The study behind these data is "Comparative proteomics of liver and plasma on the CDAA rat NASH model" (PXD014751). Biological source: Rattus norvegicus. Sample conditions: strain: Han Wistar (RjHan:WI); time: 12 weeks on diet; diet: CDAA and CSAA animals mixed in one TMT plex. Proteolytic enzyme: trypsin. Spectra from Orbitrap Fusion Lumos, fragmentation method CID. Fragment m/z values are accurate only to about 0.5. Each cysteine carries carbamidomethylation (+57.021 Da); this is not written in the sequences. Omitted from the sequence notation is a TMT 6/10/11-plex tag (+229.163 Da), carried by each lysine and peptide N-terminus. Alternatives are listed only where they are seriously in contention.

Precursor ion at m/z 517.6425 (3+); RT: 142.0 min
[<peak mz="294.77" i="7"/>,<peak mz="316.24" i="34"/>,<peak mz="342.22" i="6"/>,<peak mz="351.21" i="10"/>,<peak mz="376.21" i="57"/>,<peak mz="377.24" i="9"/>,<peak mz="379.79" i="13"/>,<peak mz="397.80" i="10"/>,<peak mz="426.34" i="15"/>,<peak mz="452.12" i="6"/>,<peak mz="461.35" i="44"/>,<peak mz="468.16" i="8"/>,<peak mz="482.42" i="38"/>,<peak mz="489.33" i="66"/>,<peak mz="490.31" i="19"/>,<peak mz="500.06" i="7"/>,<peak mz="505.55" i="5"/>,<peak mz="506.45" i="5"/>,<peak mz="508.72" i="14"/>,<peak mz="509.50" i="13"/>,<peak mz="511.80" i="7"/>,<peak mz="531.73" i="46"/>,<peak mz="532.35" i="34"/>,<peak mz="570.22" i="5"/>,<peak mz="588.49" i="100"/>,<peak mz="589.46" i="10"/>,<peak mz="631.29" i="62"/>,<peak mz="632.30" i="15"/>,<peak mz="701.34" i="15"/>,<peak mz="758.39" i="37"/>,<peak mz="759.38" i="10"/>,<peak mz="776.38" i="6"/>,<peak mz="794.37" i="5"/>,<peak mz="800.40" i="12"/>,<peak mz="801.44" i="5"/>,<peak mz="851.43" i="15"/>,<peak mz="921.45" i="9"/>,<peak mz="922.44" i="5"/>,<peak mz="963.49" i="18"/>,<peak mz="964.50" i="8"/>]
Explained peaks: 376.21 -> y1, 489.33 -> y2, 294.77 -> y3²⁺, 963.49 -> b6, 531.73 -> b7²⁺, 588.49 -> y3 or b8²⁺, 511.80 -> prec-H2O³⁺, 377.24 -> y1 iso1, 490.31 -> y2 iso1, 964.50 -> b6 iso1
Ranking:
1) EETLFNVIK, 0.99
Modified residues: only the fixed ones | Precursor error: -4.2 ppm | Intensity explained: 42% | Bond coverage: 3 of 8 | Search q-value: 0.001 | Protein match: Inositol 1,4,5-trisphosphate-gated calcium channel ITPR3 (Itpr3, Q63269) | Protein positions: 2351-2359 | Organism: Rattus norvegicus | Observed mass: 1549.906 Da | Stretches of unproven order: E1-N6